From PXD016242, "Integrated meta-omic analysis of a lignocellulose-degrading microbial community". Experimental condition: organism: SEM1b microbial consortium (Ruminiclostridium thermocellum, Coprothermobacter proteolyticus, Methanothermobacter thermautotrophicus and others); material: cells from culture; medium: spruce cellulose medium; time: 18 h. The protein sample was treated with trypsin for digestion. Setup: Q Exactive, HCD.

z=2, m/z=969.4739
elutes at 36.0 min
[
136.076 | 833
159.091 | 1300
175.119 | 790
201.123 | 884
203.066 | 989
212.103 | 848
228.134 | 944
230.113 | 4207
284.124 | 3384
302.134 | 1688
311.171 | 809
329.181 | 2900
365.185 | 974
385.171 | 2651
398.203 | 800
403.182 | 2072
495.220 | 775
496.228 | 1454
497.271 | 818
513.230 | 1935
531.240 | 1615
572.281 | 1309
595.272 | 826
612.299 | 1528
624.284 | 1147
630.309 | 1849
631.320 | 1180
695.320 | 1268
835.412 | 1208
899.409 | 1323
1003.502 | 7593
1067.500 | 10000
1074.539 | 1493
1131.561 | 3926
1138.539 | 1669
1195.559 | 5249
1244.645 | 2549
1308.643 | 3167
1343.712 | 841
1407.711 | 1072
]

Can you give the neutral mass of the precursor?
1936.933 Da, i.e. (m/z − 1.00728) × 2.

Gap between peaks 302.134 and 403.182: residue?
The distance between the peaks is 101.048, which fits the residue mass of threonine (T), 101.048.

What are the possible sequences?
DSVTQVLGAPAGFAQMM(ox)AK 0.95

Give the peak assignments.
y2-17 = 201.123; b2 = 203.066; int TQ-18 = 212.103; int QV = 228.134; int TQ = 230.113; b3-18 = 284.124; b3 = 302.134; int VTQ-18 = 311.171; int VTQ = 329.181; y3 = 365.185; b4-18 = 385.171; b4 = 403.182; y4 = 496.228; b5-18 = 513.230; b5 = 531.240; int PAGFAQ = 572.281; b6-18 = 612.299; y5 = 624.284; b6 = 630.309; y6-64 = 631.320; y6 = 695.320; y8-64 = 835.412; y8 = 899.409; y10-64 = 1003.502; y10 = 1067.500; y11-64 = 1074.539; y12-64 = 1131.561; y11 = 1138.539; y12 = 1195.559; y13-64 = 1244.645; y13 = 1308.643; y14-64 = 1343.712; y14 = 1407.711

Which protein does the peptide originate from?
5,10-methenyltetrahydromethanopterin hydrogenase (hmd, Q50758, Methanothermobacter thermautotrophicus), residues 271 to 289.

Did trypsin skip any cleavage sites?
None were missed.